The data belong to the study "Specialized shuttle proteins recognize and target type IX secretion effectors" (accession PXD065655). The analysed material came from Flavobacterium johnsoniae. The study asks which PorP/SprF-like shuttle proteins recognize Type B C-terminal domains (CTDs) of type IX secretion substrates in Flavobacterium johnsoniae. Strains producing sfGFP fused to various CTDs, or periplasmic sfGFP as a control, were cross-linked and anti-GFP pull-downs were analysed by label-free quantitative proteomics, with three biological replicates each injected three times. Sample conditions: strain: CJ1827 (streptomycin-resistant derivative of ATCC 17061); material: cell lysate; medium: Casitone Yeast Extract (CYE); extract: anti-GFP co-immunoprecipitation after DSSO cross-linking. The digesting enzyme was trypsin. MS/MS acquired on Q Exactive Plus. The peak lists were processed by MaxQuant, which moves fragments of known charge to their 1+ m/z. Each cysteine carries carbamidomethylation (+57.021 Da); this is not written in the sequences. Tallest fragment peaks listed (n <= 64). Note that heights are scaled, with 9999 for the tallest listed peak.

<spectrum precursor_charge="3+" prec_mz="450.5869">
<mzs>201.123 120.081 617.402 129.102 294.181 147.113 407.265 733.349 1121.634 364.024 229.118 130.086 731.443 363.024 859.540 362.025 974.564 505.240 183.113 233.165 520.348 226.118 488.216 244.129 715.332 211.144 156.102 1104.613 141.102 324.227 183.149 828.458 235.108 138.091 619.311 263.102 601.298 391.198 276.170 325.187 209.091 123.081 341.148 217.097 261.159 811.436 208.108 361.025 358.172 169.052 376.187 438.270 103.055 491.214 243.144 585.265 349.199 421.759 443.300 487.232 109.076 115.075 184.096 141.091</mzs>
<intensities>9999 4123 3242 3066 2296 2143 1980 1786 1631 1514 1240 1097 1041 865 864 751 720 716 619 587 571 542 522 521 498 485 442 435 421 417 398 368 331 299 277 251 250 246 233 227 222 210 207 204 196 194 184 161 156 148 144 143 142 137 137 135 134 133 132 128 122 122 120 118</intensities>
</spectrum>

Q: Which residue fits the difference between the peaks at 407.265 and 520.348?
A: They sit 113.083 apart, and that matches leucine or isoleucine (L/I) (residue mass 113.084).

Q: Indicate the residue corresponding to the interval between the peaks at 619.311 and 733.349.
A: Gap of 114.038 observed, consistent with residue mass 114.043 for asparagine (N).

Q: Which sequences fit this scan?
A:
- DLFDKNPLLFK (99%)

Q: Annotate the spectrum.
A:
| m/z | ion |
|---|---|
| 201.123 | a2+ |
| 120.081 | imm(F) |
| 617.402 | y5+ |
| 129.102 | y1-H2O+ |
| 294.181 | y2+ |
| 147.113 | y1+ |
| 407.265 | y3+ |
| 733.349 | b6+ |
| 1121.634 | y9+ |
| 229.118 | b2+ |
| 130.086 | y1-NH3+ |
| 731.443 | y6+ |
| 859.540 | y7+ |
| 974.564 | y8+ |
| 505.240 | internal-FDKN |
| 233.165 | internal-LF-CO |
| 520.348 | y4+ |
| 244.129 | internal-DK |
| 211.144 | internal-PL |
| 1104.613 | y9-NH3+ |
| 324.227 | internal-PLL |
| 183.149 | internal-PL-CO |
| 235.108 | internal-FD-CO |
| 619.311 | b5+ |
| 263.102 | internal-FD |
| 601.298 | b5-H2O+ |
| 391.198 | internal-FDK |
| 276.170 | y2-H2O+ |
| 325.187 | internal-NPL |
| 261.159 | internal-LF |
| 358.172 | b3-H2O+ |
| 376.187 | b3+ |
| 438.270 | internal-NPLL |
| 491.214 | b4+ |
| 243.144 | internal-KN |
| 421.759 | y7-NH3++ |